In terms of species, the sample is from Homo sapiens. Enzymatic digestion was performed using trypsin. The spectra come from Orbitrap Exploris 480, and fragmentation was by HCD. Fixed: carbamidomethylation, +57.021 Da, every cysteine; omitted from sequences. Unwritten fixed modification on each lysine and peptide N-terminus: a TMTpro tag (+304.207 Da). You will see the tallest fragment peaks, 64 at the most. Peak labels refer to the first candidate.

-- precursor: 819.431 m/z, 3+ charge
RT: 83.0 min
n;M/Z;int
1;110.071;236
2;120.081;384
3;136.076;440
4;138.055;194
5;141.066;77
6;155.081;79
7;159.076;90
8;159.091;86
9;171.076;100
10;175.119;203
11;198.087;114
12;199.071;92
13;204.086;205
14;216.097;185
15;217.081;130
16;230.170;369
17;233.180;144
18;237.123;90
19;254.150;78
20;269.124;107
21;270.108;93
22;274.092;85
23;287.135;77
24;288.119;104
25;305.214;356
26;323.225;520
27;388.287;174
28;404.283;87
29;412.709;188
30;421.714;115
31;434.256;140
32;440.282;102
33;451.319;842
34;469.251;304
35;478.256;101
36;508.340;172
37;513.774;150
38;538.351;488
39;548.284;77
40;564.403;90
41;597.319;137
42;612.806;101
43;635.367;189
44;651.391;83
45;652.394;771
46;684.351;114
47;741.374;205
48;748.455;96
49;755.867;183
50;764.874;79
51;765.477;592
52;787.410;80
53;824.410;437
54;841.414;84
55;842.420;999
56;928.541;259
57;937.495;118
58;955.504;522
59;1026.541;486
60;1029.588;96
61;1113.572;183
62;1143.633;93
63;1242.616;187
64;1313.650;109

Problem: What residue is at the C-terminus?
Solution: K, that is, lysine.

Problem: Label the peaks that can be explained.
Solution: 451.319 y1, 538.351 y2, 652.394 y3, 765.477 y4, 928.541 y5, 1029.588 y6, 1143.633 y7, 434.256 b1, 597.319 b2, 684.351 b3, 741.374 b4, 842.420 b5, 955.504 b6, 1026.541 b7, 1113.572 b8, 1242.616 b9, 1313.650 b10, 635.367 y3-NH3, 748.455 y4-NH3, 824.410 b5-H2O, 937.495 b6-H2O, 141.066 internal-GT-H2O, 159.076 internal-GT, 198.087 internal-NT-H2O, 199.071 internal-SE-H2O, 216.097 internal-NT, 217.081 internal-SE, 269.124 internal-ANT-H2O, 270.108 internal-ASE-H2O, 287.135 internal-ANT, 288.119 internal-ASE, 136.076 immonium Y, 305.214 tag ion

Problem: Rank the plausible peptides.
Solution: EYSGTIASEANTYLNSK
Estimated confidence: very high